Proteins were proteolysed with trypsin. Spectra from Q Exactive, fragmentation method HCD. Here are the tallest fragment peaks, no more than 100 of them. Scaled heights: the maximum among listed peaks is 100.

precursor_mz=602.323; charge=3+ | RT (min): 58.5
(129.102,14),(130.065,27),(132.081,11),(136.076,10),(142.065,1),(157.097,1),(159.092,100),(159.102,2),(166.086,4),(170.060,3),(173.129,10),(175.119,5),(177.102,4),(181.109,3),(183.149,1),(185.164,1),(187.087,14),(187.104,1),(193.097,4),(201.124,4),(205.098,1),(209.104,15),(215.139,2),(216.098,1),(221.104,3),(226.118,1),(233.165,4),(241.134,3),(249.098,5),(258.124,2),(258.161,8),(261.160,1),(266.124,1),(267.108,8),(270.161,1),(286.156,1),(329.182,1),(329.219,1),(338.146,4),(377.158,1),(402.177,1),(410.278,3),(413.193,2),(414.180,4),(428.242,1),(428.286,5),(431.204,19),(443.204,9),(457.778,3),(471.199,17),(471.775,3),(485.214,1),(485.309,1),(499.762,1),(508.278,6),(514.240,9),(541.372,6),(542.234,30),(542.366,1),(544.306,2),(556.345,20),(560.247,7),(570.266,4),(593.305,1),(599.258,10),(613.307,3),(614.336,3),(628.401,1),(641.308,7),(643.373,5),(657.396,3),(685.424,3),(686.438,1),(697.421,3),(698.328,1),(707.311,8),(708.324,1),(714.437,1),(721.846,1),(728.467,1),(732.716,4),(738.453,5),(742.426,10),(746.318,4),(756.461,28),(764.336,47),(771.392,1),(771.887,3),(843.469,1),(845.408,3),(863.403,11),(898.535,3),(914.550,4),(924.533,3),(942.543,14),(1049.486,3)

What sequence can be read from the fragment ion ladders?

For precursor m/z 602.323 and charge 3+: neutral mass 1803.947 Da.

y series, C-terminal end first, starting from the mass of water plus a proton (19.018):
y1 166.086: +147.068 = F
y ion 431.204: +265.118 = maybe H + Q; order not shown
y ion 560.247: +129.043 = E
y ion 707.311: +147.064 = F
y ion 764.336: +57.025 = G
y ion 863.403: +99.067 = V
y ion 1049.486: +186.083 = W
Difference between MH+ and the last y ion: 755.47 = a gap that this step does not resolve

b ladder as read from the N-terminus, with a proton (1.007) as the base:
b2 201.124: +200.117 = maybe L/I + S, or T + V; order not shown
b3 329.219: +128.095 = K
b4 428.286: +99.067 = V
b5 541.372: +113.086 = L/I
b6 628.401: +87.029 = S
b7 685.424: +57.023 = G
b8 756.461: +71.037 = A
b9 942.543: +186.082 = W

Combined: [200.117 Da]KVLSGAWVGFE[265.118 Da]F. These steps give only the mass of each gap. Leu and Ile weigh the same, so both are written L.

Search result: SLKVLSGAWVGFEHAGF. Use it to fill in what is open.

200.117 = SL (calculated 200.116)
265.118 = HAG (calculated 265.117)
The peptide's calculated mass is 1803.931 Da.

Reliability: firm, 99%
Fragment annotation:
129.10 int(VG-CO)
157.10 int(VG)
159.09 immonium W
166.09 y1
173.13 a2
181.11 int(HA-CO)
201.12 b2
205.10 y2-H2O
209.10 int(HA)
216.10 int(SGA)
249.10 int(EH-H2O)
258.12 int(AW)
258.16 int(WV-CO)
266.12 int(HAG)
267.11 int(EH)
286.16 int(WV)
329.18 int(LSGA)
329.22 b3
338.15 int(EHA)
402.18 int(SGAW)
410.28 b4-H2O
413.19 y4-H2O
414.18 int(FEH)
428.29 b4
431.20 y4
471.20 int(GFEH)
471.78 b9++
485.21 int(FEHA)
541.37 b5
542.23 y5-H2O
560.25 y5
628.40 b6
685.42 b7
707.31 y6
728.47 a8
738.45 b8-H2O
746.32 y7-H2O
756.46 b8
764.34 y7
863.40 y8
914.55 a9
924.53 b9-H2O
942.54 b9
1049.49 y9